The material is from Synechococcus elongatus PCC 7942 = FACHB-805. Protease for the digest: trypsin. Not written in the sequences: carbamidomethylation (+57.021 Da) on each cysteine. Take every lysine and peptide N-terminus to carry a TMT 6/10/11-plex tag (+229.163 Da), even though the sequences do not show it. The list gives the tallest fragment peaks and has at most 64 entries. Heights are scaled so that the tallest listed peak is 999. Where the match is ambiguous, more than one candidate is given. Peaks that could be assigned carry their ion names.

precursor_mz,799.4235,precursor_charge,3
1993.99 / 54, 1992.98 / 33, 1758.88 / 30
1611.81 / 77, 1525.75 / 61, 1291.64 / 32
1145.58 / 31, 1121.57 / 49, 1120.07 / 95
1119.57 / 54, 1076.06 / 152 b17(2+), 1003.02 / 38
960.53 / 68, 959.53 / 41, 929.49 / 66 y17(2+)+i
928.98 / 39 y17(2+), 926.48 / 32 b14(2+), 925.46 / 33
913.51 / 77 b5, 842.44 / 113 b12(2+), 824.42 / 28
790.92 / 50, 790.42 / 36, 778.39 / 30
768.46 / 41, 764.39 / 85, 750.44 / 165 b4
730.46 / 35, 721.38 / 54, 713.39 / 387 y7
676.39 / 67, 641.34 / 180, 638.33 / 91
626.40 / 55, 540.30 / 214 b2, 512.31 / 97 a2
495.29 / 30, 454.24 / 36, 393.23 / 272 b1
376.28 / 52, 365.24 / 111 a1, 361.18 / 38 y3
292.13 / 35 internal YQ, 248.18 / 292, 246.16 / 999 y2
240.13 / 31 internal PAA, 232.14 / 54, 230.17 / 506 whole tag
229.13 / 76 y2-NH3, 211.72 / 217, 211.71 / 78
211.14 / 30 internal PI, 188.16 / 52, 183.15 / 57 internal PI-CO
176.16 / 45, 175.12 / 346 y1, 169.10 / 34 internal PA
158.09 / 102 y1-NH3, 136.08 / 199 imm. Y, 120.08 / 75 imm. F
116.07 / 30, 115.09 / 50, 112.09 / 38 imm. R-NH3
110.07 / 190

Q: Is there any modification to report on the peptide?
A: No reportable modification.

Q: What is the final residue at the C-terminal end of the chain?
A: Arginine, symbol R.

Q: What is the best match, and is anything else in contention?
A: YFPIYQATAQRDPAAIDAR (0.99)